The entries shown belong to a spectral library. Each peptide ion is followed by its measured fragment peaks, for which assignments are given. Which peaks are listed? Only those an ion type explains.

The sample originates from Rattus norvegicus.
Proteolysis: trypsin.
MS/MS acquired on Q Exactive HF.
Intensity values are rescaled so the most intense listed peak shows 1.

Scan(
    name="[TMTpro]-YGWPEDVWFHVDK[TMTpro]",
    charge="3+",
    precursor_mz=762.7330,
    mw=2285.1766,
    mz=[110.071, 120.081, 136.076, 159.092, 209.140, 227.103, 237.135, 257.140, 285.134, 305.214, 342.130, 384.203, 440.283, 441.198, 451.320, 468.278, 471.214, 525.299, 566.347, 627.278, 665.416, 683.384, 711.379, 774.346, 788.407, 802.474, 937.474, 949.543, 1052.501, 1123.575, 1135.623, 1151.570, 1234.690, 1309.656, 1337.649, 1456.721, 1484.717, 1575.813, 1621.777, 1720.840, 1835.869, 2286.184],
    h=[0.58, 0.20, 0.06, 0.58, 0.10, 0.05, 0.08, 0.04, 0.13, 0.11, 0.39, 0.04, 0.07, 0.07, 0.39, 0.16, 0.06, 0.19, 0.67, 0.04, 0.65, 0.28, 1.00, 0.03, 0.09, 0.81, 0.09, 0.33, 0.81, 0.05, 0.14, 0.62, 0.07, 0.06, 0.31, 0.04, 0.18, 0.11, 0.08, 0.03, 0.03, 0.15],
    ion=["imm. H", "imm. F", "imm. Y", "imm. W", "internal-HV-CO", "internal-PE", "internal-HV", "internal-FH-CO", "internal-FH", "tag ion", "internal-PED", "internal-FHV", "a1", "internal-PEDV", "y1", "b1", "internal-WFH", "b2", "y2", "internal-PEDVW", "y3", "a3", "b3", "internal-PEDVWF", "y10²⁺", "y4", "b5", "y5", "b6", "a7", "y6", "b7", "y7", "a8", "b8", "a9", "b9", "y10", "b10", "b11", "b12", "prec"]
)
Probability correct: 0.99

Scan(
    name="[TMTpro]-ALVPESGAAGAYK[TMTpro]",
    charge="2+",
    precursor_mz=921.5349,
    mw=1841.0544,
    mz=[199.108, 227.103, 305.215, 348.257, 376.252, 442.194, 451.320, 461.341, 489.336, 513.231, 560.409, 588.404, 614.384, 685.421, 742.442, 813.481, 884.517, 901.533, 941.539, 958.553, 1028.572, 1100.631, 1228.687, 1236.656, 1254.666, 1353.736, 1391.749, 1466.818, 1842.063],
    h=[0.02, 0.03, 0.10, 0.06, 0.35, 0.01, 0.21, 0.06, 0.70, 0.02, 0.13, 0.84, 0.17, 0.08, 0.22, 0.16, 0.04, 0.02, 0.09, 0.03, 0.16, 0.04, 0.05, 0.06, 1.00, 0.10, 0.04, 0.05, 0.57],
    ion=["internal-PE-CO", "internal-PE", "tag ion", "a1", "b1", "internal-PESGA", "y1", "a2", "b2", "internal-PESGAA", "a3", "b3", "y2", "y3", "y4", "y5", "y6", "b6", "y7", "b7", "y8", "b9", "b11", "y10-H2O", "y10", "y11", "b12", "y12", "prec"]
)
Probability correct: 0.99

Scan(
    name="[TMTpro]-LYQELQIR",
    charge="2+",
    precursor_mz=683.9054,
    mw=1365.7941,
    mz=[136.076, 158.092, 175.119, 271.174, 288.203, 305.215, 390.304, 418.299, 529.346, 581.362, 658.389, 709.422, 786.448, 810.469, 838.463, 949.510, 951.549, 1079.606, 1366.802],
    h=[0.04, 0.05, 0.21, 0.05, 0.03, 0.11, 0.05, 0.14, 0.15, 0.08, 0.03, 0.10, 0.06, 0.03, 0.25, 0.18, 0.10, 0.07, 1.00],
    ion=["imm. Y", "y1-NH3", "y1", "y2-NH3", "y2", "tag ion", "a1", "b1", "y4", "b2", "y5", "b3", "y6", "a4", "b4", "y7", "b5", "b6", "prec"]
)
Probability correct: 0.99

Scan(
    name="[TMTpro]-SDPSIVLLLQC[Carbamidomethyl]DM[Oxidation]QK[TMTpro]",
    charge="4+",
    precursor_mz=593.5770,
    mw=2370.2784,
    mz=[185.165, 199.180, 213.160, 227.175, 242.150, 263.070, 276.065, 289.097, 305.214, 326.244, 340.260, 355.234, 392.246, 402.181, 404.123, 423.100, 451.320, 507.273, 551.159, 562.352, 579.379, 604.326, 662.416, 663.363, 673.348, 691.358, 726.414, 776.444, 786.432, 804.442, 824.414, 841.441, 885.501, 903.510, 937.473, 984.446, 1001.471, 1016.595, 1065.532, 1111.516, 1112.503, 1129.530, 1178.617, 1242.613],
    h=[0.10, 0.16, 0.16, 0.15, 0.11, 0.03, 0.04, 0.03, 0.07, 0.09, 0.03, 0.04, 0.04, 0.03, 0.04, 0.05, 0.60, 0.57, 0.04, 0.20, 0.27, 0.06, 0.10, 0.11, 0.98, 0.94, 0.16, 0.29, 0.34, 1.00, 0.04, 0.15, 0.03, 0.54, 0.24, 0.06, 0.33, 0.13, 0.07, 0.17, 0.05, 0.12, 0.06, 0.07],
    ion=["internal-IV-CO", "internal-LL-CO", "internal-IV", "internal-LL", "internal-LQ", "internal-DM[Oxidation]", "internal-C[Carbamidomethyl]D", "internal-QC[Carbamidomethyl]", "tag ion", "internal-IVL", "internal-LLL", "internal-LLQ", "b1", "internal-LQC[Carbamidomethyl]", "internal-QC[Carbamidomethyl]D", "internal-C[Carbamidomethyl]DM[Oxidation]", "y1", "b2", "internal-QC[Carbamidomethyl]DM[Oxidation]", "y2-NH3", "y2", "b3", "y3-CH4SO", "a4", "b4-H2O", "b4", "y3", "a5", "b5-H2O", "b5", "y4-NH3", "y4", "b6-H2O", "b6", "y5-CH4SO", "y5-NH3", "y5", "b7", "y6-CH4SO", "y6-H2O", "y6-NH3", "y6", "y7-CH4SO", "y7"]
)
Probability correct: 0.99